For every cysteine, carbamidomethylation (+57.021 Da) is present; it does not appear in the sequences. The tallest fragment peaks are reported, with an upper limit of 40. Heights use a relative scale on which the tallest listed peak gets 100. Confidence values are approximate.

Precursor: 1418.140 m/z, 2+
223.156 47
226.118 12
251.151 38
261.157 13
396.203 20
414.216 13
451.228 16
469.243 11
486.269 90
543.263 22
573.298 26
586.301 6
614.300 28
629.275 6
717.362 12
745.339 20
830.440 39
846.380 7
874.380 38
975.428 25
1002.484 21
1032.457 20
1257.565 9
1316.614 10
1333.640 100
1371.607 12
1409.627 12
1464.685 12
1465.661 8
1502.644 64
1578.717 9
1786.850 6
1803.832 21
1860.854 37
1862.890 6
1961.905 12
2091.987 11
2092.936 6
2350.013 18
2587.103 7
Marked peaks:
223.156	a2
226.118	int PQ
251.151	b2
261.157	y2
396.203	b3-H2O
414.216	b3
469.243	y4-NH3
486.269	y4
543.263	b4
573.298	y5
586.301	a5
614.300	b5
745.339	b6
830.440	y8
846.380	a7
874.380	b7
975.428	b8
1002.484	y10
1032.457	b9
1257.565	b11
1316.614	y13-NH3
1333.640	y13
1371.607	b12
1409.627	p-NH3(2+)
1464.685	y14
1502.644	b13
1578.717	y15
1803.832	y17
1860.854	y18
1961.905	y19
2350.013	b22
Top candidate: HIYEAMETGPQNMPSFGDGSLSPQNK - secure, 99%
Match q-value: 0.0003
Protein: Cytochrome bc1 complex cytochrome c subunit (qcrC, A0ABY3Z8J7)
Species: Streptomyces rimosus
Order not shown by the fragments: H1-I2, P10-Q11, P14-F16, G17-D18, G19-L21, P23-Q24, N25-K26

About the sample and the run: The sample analysed here came from Streptomyces rimosus subsp. rimosus. Proteolysis: trypsin. Acquisition was done on Q Exactive HF. Fragment peaks have been charge-reduced to 1+ wherever their charge could be determined.